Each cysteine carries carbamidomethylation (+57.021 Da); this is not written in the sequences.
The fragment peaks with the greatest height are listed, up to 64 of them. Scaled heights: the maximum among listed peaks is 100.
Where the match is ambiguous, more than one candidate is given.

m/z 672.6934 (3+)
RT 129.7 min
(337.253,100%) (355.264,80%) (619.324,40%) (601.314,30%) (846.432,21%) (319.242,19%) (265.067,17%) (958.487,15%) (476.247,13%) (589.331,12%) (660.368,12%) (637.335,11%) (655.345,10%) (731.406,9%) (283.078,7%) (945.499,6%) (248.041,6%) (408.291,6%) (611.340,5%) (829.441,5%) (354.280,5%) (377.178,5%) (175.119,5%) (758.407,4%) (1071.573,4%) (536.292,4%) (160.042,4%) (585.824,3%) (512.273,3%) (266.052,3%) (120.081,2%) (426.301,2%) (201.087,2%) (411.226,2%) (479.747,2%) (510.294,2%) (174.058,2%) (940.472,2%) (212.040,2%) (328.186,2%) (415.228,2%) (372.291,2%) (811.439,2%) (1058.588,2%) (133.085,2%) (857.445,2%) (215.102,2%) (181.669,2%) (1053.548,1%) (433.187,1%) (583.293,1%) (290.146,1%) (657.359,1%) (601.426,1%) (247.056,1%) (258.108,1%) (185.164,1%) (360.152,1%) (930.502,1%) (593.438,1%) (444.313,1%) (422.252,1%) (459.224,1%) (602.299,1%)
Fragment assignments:
immonium F 120.081
y1 175.119
int(DAA) 258.108
y2 290.146
int(LVD) 328.186
y3-NH3 360.152
y3 377.178
int(PIAE) 411.226
y4-NH3 459.224
y4 476.247
int(PIAEV) 510.294
b5 512.273
y5 589.331
b6 611.340
int(PIAEVF) 657.359
y6 660.368
y7 731.406
b7 758.407
b8-H2O 811.439
b8 829.441
y8 846.432
b9-H2O 940.472
y9 945.499
b9 958.487
y10 1058.588
b10 1071.573
Sequences that fit:
- TPIAEVFAELVDAAIVSDR (0.99)
Calculated mass: 2015.0575 Da; Intensity explained: 27%; Bond coverage: 14 of 18; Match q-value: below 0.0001; Taxon: Mycobacterium tuberculosis

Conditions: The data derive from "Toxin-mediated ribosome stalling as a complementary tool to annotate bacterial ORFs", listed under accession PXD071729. Source species: Mycobacterium tuberculosis H37Rv. The digestion used trypsin. These spectra were measured on Orbitrap Eclipse.